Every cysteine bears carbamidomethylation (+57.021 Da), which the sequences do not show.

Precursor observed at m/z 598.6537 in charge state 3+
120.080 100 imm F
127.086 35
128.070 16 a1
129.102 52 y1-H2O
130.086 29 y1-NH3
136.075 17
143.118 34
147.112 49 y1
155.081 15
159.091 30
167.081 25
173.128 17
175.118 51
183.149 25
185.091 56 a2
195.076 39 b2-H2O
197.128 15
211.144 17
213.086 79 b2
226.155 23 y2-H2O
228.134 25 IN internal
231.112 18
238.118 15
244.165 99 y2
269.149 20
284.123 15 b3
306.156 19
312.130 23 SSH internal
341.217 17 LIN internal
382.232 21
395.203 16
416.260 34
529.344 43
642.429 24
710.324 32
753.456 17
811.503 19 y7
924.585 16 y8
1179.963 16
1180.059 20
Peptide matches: {"(+26)-EGAQFSSHLINLLNPK": "40%"}

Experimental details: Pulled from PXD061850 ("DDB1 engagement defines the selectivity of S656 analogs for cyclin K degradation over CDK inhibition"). Sample organism: Homo sapiens. Sample details: strain: OCI-AML5; material: cells. Cleaved with trypsin. The spectra come from Q Exactive HF, and fragmentation was by HCD.